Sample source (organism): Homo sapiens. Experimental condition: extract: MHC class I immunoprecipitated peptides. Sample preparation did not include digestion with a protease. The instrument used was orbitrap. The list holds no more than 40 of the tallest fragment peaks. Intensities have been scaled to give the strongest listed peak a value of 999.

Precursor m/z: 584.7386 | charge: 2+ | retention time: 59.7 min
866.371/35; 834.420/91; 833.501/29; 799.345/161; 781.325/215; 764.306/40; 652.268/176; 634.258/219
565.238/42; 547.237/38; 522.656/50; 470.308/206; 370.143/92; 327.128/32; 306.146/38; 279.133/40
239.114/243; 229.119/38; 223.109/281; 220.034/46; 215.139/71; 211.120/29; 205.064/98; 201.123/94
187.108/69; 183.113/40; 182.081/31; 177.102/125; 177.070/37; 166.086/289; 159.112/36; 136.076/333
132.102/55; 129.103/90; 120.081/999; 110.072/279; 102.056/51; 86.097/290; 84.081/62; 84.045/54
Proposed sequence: HTPDNSFM[Oxidation]GF [confident, 99%]
Mods: oxidation on M8
Chemical formula: C51H69N13O17S
Matched intensity: 59%
Bond coverage: 6 of 9
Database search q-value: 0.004
Neutral mass: 1167.463 Da
Order taken from the database: H1-T2, P3-N5
What each peak is:
110.072: Imm-H
120.081: Imm-F
166.086: y1
177.070: int(M[Oxidation]G-CO)
205.064: int(M[Oxidation]G)
211.120: a2
223.109: y2
239.114: b2
306.146: y3-CH4SO
327.128: int(PDN)
370.143: y3
565.238: b5
634.258: b6-H2O
652.268: b6
781.325: b7-H2O
866.371: y8-CH4SO